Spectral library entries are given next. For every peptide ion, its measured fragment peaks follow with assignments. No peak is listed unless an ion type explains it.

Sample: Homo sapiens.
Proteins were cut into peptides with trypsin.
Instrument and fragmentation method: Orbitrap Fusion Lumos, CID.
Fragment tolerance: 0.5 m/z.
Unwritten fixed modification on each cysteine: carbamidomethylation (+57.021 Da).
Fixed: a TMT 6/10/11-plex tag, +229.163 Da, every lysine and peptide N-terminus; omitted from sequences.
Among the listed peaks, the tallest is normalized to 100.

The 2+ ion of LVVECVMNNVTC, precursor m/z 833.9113
280.03 = 35 <y2>
343.27 = 4 <b1>
442.34 = 11 <b2>
493.22 = 5 <y4>
541.44 = 15 <b3>
607.25 = 14 <y5>
670.49 = 15 <b4>
671.37 = 2 <b4 13C>
721.19 = 6 <y6-NH3>
722.20 = 3 <y6-NH3 13C>
738.27 = 22 <y6>
825.17 = 45 <prec-H2O++>
929.53 = 40 <b6>
997.32 = 12 <y8>
998.34 = 2 <y8 13C>
1060.60 = 29 <b7>
1061.69 = 3 <b7 13C>
1126.41 = 13 <y9>
1127.29 = 2 <y9 13C>
1174.62 = 17 <b8>
1225.44 = 13 <y10>
1288.70 = 14 <b9>
1370.71 = 4 <b10-NH3>
1387.74 = 100 <b10>
1388.81 = 15 <b10 13C>
1488.80 = 14 <b11>
1489.77 = 5 <b11 13C>
Estimated confidence: near certain, 99%